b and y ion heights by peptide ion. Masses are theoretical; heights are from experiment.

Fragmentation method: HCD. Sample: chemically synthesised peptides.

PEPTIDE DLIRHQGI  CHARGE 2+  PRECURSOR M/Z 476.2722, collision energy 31
132.102	999	y1
189.123	150	y2
229.118	260	b2
362.217	310	y6²⁺
382.214	480	b6²⁺
410.725	480	b7²⁺
418.759	280	y7²⁺
454.241	150	y4
498.303	410	b4
610.342	500	y5
635.362	849	b5
723.426	669	y6

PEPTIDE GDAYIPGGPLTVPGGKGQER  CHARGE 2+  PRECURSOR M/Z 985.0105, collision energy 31
175.119	30	y1
244.093	260	b3
407.156	360	b4
489.242	40	y4
520.240	70	b5
619.846	40	y12²⁺
648.357	30	y13²⁺
674.358	10	y6
676.868	20	y14²⁺
725.394	749	y15²⁺
731.379	30	y7
781.936	80	y16²⁺
828.432	729	y8
927.501	120	y9
1028.548	110	y10
1141.632	20	y11
1238.685	100	y12
1295.707	40	y13
1352.728	70	y14
1449.781	999	y15
1562.865	20	y16

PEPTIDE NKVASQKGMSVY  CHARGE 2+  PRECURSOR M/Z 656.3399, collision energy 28
182.081	170	y1
243.145	719	b2
281.150	140	y2
342.214	729	b3
368.182	50	y3
413.251	340	b4
472.753	50	b9²⁺
500.283	90	b5
516.269	120	b10²⁺
556.244	20	y5
565.803	509	b11²⁺
599.318	140	y11²⁺
628.341	100	b6
684.339	160	y6
756.436	100	b7
812.397	70	y7
813.458	60	b8
899.429	340	y8
944.498	170	b9
970.466	999	y9
1031.530	150	b10
1069.535	849	y10
1130.599	70	b11

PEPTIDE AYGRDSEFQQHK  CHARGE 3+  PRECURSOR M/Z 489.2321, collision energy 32
147.113	100	y1
235.108	70	b2
284.172	230	y2
344.182	110	y5²⁺
390.170	20	b7²⁺
412.230	70	y3
448.230	10	b4
452.220	20	y7²⁺
540.289	100	y4
563.257	50	b5
587.784	10	y9²⁺
616.294	999	y10²⁺
650.289	50	b6
687.357	150	y5
697.826	589	y11²⁺
779.332	250	b7
816.400	20	y6
903.432	10	y7
926.400	40	b8
1018.459	10	y8
1054.459	20	b9
1182.517	20	b10

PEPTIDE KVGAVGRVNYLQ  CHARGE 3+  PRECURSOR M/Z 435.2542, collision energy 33
147.076	999	y1
228.171	60	b2
260.160	100	y2
285.192	10	b3
334.714	40	b7²⁺
356.229	30	b4
384.248	20	b8²⁺
441.269	410	b9²⁺
455.298	10	b5
522.801	340	b10²⁺
579.343	70	b11²⁺
881.532	40	b9
1044.595	30	b10

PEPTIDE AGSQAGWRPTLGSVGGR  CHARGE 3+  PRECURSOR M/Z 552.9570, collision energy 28
129.066	50	b2
175.119	20	y1
216.098	100	b3
289.162	30	y3
344.156	40	b4
388.230	20	y4
415.194	40	b5
422.238	20	y9²⁺
475.262	110	y5
500.288	110	y10²⁺
532.284	90	y6
593.328	140	y11²⁺
621.839	919	y12²⁺
645.368	30	y7
657.357	999	y13²⁺
713.365	70	b15²⁺
721.387	170	y14²⁺
746.416	10	y8
764.903	120	y15²⁺
793.413	130	y16²⁺
814.395	10	b8
843.468	60	y9

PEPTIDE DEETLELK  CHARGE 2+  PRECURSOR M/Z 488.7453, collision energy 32
147.113	300	y1
245.077	909	b2
260.197	719	y2
302.189	20	y5²⁺
374.119	90	b3
389.239	310	y3
475.167	40	b4
502.324	310	y4
603.371	739	y5
732.414	999	y6
861.456	30	y7

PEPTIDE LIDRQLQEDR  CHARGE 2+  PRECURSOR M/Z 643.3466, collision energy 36
175.119	999	y1
227.175	110	b2
290.146	569	y2
342.202	40	b3
419.188	80	y3
472.749	679	y7²⁺
498.303	180	b4
530.263	50	y8²⁺
547.247	140	y4
586.805	40	y9²⁺
626.362	120	b5
660.331	190	y5
739.446	130	b6
788.390	260	y6
867.505	170	b7
996.547	290	b8
1111.574	529	b9

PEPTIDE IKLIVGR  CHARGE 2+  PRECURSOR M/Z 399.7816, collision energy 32
175.119	210	y1
232.140	50	y2
242.186	80	b2
331.209	130	y3
343.240	100	y6²⁺
355.270	50	b3
444.293	360	y4
557.377	999	y5
685.472	130	y6